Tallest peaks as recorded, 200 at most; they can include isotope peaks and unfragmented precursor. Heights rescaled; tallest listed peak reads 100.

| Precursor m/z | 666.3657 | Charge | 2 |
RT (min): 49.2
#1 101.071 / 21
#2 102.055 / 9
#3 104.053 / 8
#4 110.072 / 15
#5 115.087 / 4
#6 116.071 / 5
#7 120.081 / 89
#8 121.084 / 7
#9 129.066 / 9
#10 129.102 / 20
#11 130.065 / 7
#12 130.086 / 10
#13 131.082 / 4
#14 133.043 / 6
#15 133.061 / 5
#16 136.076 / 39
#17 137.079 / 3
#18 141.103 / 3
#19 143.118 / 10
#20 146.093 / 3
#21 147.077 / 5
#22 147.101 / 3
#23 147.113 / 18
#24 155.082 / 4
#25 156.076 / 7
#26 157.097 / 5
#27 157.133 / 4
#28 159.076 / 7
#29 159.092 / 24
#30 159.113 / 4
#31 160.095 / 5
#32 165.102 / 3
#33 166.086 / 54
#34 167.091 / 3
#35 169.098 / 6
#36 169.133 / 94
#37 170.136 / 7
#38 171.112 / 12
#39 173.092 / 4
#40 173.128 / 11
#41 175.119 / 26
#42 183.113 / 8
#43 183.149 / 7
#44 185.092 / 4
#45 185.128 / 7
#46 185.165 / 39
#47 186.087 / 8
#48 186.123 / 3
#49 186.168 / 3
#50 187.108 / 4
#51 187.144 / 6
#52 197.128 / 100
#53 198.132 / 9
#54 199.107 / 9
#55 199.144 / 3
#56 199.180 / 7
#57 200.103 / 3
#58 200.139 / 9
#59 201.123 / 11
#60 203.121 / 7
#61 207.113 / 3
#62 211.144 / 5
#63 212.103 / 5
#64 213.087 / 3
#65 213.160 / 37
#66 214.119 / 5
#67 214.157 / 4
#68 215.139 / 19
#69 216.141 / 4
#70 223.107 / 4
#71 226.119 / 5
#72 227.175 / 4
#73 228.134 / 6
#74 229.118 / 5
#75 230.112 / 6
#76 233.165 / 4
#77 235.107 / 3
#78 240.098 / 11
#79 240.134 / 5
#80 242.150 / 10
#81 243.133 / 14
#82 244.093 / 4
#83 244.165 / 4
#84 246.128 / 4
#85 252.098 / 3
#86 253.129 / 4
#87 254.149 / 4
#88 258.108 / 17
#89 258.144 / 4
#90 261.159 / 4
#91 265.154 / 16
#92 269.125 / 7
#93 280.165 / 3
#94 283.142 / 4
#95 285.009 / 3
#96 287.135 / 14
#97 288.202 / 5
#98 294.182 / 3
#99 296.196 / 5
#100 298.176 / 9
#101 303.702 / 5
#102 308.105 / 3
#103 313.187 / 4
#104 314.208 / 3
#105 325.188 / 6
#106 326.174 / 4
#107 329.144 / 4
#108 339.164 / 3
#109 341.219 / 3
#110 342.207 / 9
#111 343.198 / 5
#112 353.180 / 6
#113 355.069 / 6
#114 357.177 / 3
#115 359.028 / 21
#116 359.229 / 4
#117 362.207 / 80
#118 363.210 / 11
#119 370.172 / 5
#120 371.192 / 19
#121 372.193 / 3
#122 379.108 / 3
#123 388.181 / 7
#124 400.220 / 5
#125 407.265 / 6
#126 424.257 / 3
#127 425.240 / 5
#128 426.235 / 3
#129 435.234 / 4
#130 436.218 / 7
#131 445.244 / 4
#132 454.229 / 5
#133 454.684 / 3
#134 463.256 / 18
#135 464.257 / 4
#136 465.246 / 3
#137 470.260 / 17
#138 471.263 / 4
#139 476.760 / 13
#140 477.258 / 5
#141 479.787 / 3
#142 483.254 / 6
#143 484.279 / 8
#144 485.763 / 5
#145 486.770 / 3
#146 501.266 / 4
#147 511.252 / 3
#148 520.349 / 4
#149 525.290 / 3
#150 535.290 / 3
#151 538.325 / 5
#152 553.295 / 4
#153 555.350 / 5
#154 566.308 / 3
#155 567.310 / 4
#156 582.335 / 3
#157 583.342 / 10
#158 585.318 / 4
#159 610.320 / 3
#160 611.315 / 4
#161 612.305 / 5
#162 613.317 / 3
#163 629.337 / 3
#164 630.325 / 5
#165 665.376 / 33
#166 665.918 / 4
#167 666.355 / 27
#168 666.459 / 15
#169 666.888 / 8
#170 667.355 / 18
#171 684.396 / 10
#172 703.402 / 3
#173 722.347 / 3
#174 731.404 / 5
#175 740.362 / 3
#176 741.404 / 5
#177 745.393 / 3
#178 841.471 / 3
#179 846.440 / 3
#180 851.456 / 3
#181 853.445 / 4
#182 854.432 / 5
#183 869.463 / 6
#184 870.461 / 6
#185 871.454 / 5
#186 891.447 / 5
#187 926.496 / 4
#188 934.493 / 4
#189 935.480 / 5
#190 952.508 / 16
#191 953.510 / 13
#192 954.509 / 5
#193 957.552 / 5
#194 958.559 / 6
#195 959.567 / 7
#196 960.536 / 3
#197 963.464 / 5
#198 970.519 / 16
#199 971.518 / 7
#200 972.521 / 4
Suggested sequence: VLEQLTGQTPVF (0.99)
Chemical formula: C61H98N14O19
Bonds covered: 10 of 11
Neutral mass: 1330.717 Da
Specificity: one end was not made by the enzyme
Fragment matches:
y1: 166.086
y2: 265.154
y3: 362.207
y4: 463.256
b2: 213.160
b3: 342.207
b4: 470.260
b5: 583.342
b6: 684.396
b7: 741.404
b8: 869.463
b9: 970.519
y4-18: 445.244
y6-18: 630.325
b8-18: 851.456
b9-18: 952.508
a2: 185.165
a3: 314.208
a5: 555.350
a8: 841.471
internal-TGQ-18: 269.125
internal-TPV-18: 280.165
internal-TGQ: 287.135
internal-TPV: 298.176
internal-QLT-18: 325.188
internal-QLT: 343.198
internal-LEQ-18: 353.180
internal-LEQ: 371.192
internal-TGQT: 388.181
internal-QLTG: 400.220
internal-QTPV: 426.235
internal-LEQL: 484.279
immonium Q: 101.071
immonium E: 102.055
immonium F: 120.081
immonium F M+1: 121.084
y1 M+1: 167.091
a2 M+1: 186.168
y3 M+1: 363.210
internal-LEQ M+1: 372.193
y4 M+1: 464.257
b4 M+1: 471.263
b8 M+1: 870.461
b9-18 M+1: 953.510
b9-18 M+2: 954.509
b9 M+1: 971.518
b9 M+2: 972.521

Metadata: Sample species: Homo sapiens. Proteolysis was carried out with trypsin. Note that the data were acquired on Q Exactive HF with HCD fragmentation.